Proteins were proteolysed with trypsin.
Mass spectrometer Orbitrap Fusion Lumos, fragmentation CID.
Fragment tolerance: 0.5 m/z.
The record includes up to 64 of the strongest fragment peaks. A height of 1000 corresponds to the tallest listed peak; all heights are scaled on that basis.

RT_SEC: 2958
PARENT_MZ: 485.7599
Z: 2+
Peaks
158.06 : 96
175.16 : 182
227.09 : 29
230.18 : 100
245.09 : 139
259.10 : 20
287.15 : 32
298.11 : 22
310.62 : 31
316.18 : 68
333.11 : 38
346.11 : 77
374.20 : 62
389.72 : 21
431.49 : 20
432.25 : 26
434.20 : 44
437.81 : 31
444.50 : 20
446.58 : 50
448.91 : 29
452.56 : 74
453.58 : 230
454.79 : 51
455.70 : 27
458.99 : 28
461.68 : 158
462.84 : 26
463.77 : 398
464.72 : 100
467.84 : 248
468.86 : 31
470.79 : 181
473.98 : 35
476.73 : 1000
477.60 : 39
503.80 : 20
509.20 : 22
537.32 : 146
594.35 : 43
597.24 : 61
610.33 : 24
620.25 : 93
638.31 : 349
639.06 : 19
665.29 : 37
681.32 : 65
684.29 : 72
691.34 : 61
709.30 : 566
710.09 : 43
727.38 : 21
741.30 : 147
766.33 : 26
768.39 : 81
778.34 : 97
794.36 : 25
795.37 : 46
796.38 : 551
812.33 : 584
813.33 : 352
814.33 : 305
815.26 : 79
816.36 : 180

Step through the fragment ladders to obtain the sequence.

Precursor record: m/z 485.7599 | charge 2+ | neutral mass 969.505 Da.

Reading from the C-terminal end, the y series starts at water plus a proton (19.018):
y1 175.16: +156.14 = R
y3 333.11: +157.95 = a mass that would fit A + S, or G + T
y4 434.20: +101.09 = T
y5 597.24: +163.04 = Y
y6 684.29: +87.05 = S
Gap between the last y ion and the whole peptide (MH+): 286.22 = G with the terminal +229.16

For the b series, read from the N-terminus and start from a proton (1.007):
b1 287.15: +286.14 = G with the terminal +229.16
b2 374.20: +87.05 = S
b3 537.32: +163.12 = Y
b4 638.31: +100.99 = T
b5 709.30: +70.99 = A
b6 796.38: +87.08 = S
Gap between the last b ion and the whole peptide (MH+, less water): 156.12 = R

matched_peptide = [TMT6plex]-GSYTASR; calculated_mass = 969.508 Da.

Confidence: secure
Peak assignments: p-H2O^2+ = 476.73, b5 = 709.30, b6 = 796.38, b4 = 638.31, y1 = 175.16, b3 = 537.32, y2-NH3 = 245.09, b6-H2O = 778.34, y1-NH3 = 158.06, b4-H2O = 620.25, a6 = 768.39, y6 = 684.29, y3-NH3 = 316.18, a5 = 681.32, b2 = 374.20, y5 = 597.24, b5-H2O = 691.34, y4 = 434.20, y3 = 333.11, b1 = 287.15, a4 = 610.33, a3 = 509.20, a1 = 259.10